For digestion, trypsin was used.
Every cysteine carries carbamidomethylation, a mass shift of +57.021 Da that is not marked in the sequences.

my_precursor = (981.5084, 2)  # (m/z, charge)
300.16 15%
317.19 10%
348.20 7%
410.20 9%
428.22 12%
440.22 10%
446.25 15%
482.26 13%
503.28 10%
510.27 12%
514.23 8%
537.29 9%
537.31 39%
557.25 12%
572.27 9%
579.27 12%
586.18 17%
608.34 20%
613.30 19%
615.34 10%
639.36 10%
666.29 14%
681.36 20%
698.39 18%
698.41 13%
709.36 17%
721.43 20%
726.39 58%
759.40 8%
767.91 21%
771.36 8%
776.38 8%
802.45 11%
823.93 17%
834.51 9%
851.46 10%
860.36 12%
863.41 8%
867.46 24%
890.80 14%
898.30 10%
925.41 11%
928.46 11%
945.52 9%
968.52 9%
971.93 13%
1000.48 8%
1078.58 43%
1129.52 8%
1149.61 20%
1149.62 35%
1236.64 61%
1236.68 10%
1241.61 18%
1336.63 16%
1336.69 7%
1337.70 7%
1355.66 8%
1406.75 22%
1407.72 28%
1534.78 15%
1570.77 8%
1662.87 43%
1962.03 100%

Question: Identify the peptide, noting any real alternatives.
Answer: DLAQQGISADELLAYLNK
Posterior probability: 99%
Other contenders: n/a

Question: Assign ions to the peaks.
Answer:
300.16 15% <?>
317.19 10% <?>
348.20 7% <?>
410.20 9% <b4-H2O+>
428.22 12% <b4+>
440.22 10% <?>
446.25 15% <?>
482.26 13% <?>
503.28 10% <?>
510.27 12% <?>
514.23 8% <?>
537.29 9% <?>
537.31 39% <y4+>
557.25 12% <?>
572.27 9% <?>
579.27 12% <?>
586.18 17% <?>
608.34 20% <y5+>
613.30 19% <b6+>
615.34 10% <?>
639.36 10% <?>
666.29 14% <?>
681.36 20% <?>
698.39 18% <a7+>
698.41 13% <?>
709.36 17% <b7-NH3+>
721.43 20% <y6+>
726.39 58% <b7+>
759.40 8% <y14-NH3++>
767.91 21% <y14++>
771.36 8% <?>
776.38 8% <?>
802.45 11% <?>
823.93 17% <?>
834.51 9% <y7+>
851.46 10% <?>
860.36 12% <?>
863.41 8% <?>
867.46 24% <y16++>
890.80 14% <?>
898.30 10% <?>
925.41 11% <?>
928.46 11% <?>
945.52 9% <?>
968.52 9% <?>
971.93 13% <?>
1000.48 8% <?>
1078.58 43% <y9+>
1129.52 8% <?>
1149.61 20% <?>
1149.62 35% <y10+>
1236.64 61% <y11+>
1236.68 10% <?>
1241.61 18% <b12+>
1336.63 16% <?>
1336.69 7% <b13-H2O+>
1337.70 7% <b13-H2O+ iso1>
1355.66 8% <?>
1406.75 22% <y13+>
1407.72 28% <b14-H2O+>
1534.78 15% <y14+>
1570.77 8% <b15-H2O+>
1662.87 43% <y15+>
1962.03 100% <prec+>

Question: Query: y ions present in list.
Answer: y4, y5, y6, y7, y9, y10, y11, y13, y14, y15 and y16.

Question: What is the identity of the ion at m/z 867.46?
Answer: m/z 867.46 is labelled y16++, which refers to the last 16 residues (AQQGISADELLAYLNK), charge 2+.

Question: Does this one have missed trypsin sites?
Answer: Zero missed sites.

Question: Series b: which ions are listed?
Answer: b4, b6, b7 and b12.